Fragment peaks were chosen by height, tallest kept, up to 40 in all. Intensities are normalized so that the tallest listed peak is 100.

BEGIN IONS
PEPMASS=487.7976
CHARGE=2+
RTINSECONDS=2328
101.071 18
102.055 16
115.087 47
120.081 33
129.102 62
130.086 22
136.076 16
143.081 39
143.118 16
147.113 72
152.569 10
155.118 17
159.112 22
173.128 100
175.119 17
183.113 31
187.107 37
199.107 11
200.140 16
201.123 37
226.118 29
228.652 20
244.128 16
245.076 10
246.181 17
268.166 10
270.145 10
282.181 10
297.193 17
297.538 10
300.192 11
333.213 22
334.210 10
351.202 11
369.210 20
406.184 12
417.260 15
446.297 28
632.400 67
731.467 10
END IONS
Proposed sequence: AATVSVLSVK
Estimated probability: 99%
Also possible: none
PTMs: none; Formula: C43H79N11O14; Theoretical neutral mass: 973.5808 Da; Cleavages seen: 7 of 9; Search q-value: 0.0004; Taxon: Drosophila melanogaster; Neutral mass: 973.581 Da
Assignments: 115.087 -> a2; 129.102 -> y1-H2O; 130.086 -> y1-NH3; 143.081 -> b2; 147.113 -> y1; 226.118 -> b3-H2O; 244.128 -> b3; 246.181 -> y2; 282.181 -> internal SVL-H2O; 300.192 -> internal SVL; 333.213 -> y3; 446.297 -> y4; 632.400 -> y6; 731.467 -> y7

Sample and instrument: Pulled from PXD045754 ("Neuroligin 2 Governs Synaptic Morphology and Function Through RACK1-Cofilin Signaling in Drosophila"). The sample material stems from Drosophila melanogaster. The sample: extract: affinity pull-down. Proteolysis: trypsin. The instrument in this experiment was Q Exactive; ions were fragmented by HCD.